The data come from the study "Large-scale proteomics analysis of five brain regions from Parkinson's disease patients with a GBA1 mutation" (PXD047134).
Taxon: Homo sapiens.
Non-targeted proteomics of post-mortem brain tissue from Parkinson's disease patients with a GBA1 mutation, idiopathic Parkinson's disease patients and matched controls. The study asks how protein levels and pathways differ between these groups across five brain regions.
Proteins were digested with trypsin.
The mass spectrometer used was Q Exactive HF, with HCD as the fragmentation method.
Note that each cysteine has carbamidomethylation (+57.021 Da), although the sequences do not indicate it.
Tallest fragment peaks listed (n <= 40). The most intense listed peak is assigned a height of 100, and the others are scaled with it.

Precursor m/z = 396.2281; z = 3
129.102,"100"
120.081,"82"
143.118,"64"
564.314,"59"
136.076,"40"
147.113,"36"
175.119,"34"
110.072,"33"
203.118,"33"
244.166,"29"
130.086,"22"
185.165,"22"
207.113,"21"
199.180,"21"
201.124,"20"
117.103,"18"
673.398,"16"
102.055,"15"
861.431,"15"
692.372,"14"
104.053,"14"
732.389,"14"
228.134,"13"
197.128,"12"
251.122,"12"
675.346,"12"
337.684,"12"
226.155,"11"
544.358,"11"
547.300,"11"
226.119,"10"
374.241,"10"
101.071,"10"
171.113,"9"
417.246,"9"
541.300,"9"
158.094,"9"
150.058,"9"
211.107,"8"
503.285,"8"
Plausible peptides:
- LLVEDINKDK (90%)
Modified residues: none; Elemental formula: C52H91N13O18; Error: +1.7 ppm; Matched intensity: 25%; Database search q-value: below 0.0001; Source protein: Zinc transporter ZIP10 (SLC39A10, Q9ULF5); Position in protein: 383-392; Measured neutral mass: 1185.662 Da; Order not fixed by the main ion series: L1-V3, D5-D9
Labelled peaks: 102.055 [immonium E] | 129.102 [y1-H2O] | 130.086 [y1-NH3] | 147.113 [y1] | 199.180 [a2] | 732.389 [y6] | 861.431 [y7]